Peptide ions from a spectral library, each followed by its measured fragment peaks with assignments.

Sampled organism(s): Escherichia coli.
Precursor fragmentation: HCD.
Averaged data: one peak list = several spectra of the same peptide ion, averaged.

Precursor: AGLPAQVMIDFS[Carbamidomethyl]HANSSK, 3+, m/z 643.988
<pre>
136.076  34
141.102  39
147.113  20 "y1"
169.097  42
175.119  18
200.103  24
200.139  23
215.139  34
228.134  21
242.149  19 "b3"
247.107  18
254.149  18
267.133  17
297.155  100 "internal PAQ"
341.182  26
360.194  19
396.224  33 "internal PAQV"
459.268  18
527.266  17 "internal PAQVM"
563.606  56 "y15³⁺"
574.295  32
581.774  19 "y10²⁺"
638.360  22
647.297  42 "y11²⁺"
681.381  23
696.832  40 "y12²⁺"
702.394  23
716.899  32
752.348  44 "y13-NH3²⁺"
760.859  27 "y13²⁺"
773.441  24
787.368  24 "y7"
796.377  30 "y14²⁺"
844.453  21
844.905  35 "y15²⁺"
934.436  28 "y8"
1049.432  45
1162.543  40 "y10"
1293.588  48 "y11"
1392.652  21 "y12"
</pre>
Confidence in the match: near certain

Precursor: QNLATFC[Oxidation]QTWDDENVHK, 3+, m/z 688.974
<pre>
120.081  50 "imm F"
129.102  22 "y1-H2O"
130.087  11 "y1-NH3"
133.043  16
147.113  18 "y1"
156.077  11
159.092  17 "imm W"
181.061  16
198.087  21
221.129  22
225.099  16 "b2-H2O"
226.082  24 "b2-NH3"
243.109  31 "b2"
266.161  25 "y2-H2O"
268.108  23
284.172  52 "y2"
289.097  16
294.146  11
311.171  25
338.183  13 "b3-H2O"
339.167  40 "b3-NH3"
356.193  16 "b3"
409.221  14 "b4-H2O"
410.204  13 "b4-NH3"
492.257  16
493.244  14
497.283  10 "y4"
510.267  16 "b5-H2O"
511.256  10 "b5-NH3"
626.329  16 "y5"
640.310  9
657.341  14 "b6-H2O"
708.358  19
710.276  13
726.362  10
741.353  29 "y6"
838.374  9 "y7-H2O"
839.361  11 "y7-NH3"
856.380  100 "y7"
1040.439  22
</pre>
Confidence in the match: near certain

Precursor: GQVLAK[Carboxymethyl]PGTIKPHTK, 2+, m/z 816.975
<pre>
129.102  28 "y1-H2O"
169.061  10 "b2-NH3"
186.087  76 "b2"
186.123  17
200.139  11
235.119  16 "internal PH"
240.134  13
248.161  7 "y2"
257.124  9
285.156  100 "b3"
311.171  8
353.219  7
356.193  18
369.214  7 "internal PGTI"
370.208  7
370.246  11 "a4"
385.219  7 "y3"
398.240  28 "b4"
424.255  16
441.282  14 "a5"
452.249  11 "b5-NH3"
464.261  12 "y4-H2O"
469.276  33 "b5"
482.272  66 "y4"
554.330  9
582.349  13
610.365  7 "y5"
617.866  7
674.409  12
723.944  7
752.437  7 "b7"
807.481  15
960.563  10 "y9-H2O"
978.573  81 "y9"
1017.585  11
1035.595  88
1150.697  10
1163.688  27
1234.727  28
1347.812  13
</pre>
Confidence in the match: near certain

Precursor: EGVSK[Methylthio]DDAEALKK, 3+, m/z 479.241
<pre>
102.055  22 "a1"
110.072  5
129.102  100 "y1-H2O"
130.086  22 "y1-NH3"
136.076  8
143.118  6
147.113  31 "y1"
169.061  10 "b2-H2O"
173.092  6
175.119  7
186.124  6
187.072  7 "b2"
204.134  20
216.134  5
230.168  5 "y4²⁺"
240.134  12
242.186  6
268.129  4 "b3-H2O"
275.208  13 "y2"
285.684  6 "y5-H2O²⁺"
315.166  9
333.177  8
388.292  6 "y3"
448.213  6
449.887  5
453.888  8
454.224  8
459.329  19 "y4"
459.892  12
465.895  8
553.270  6
588.372  5 "y5"
594.286  6
625.294  21
713.307  8
716.334  7
726.341  7
754.337  19
811.357  15
829.367  9
</pre>
Confidence in the match: near certain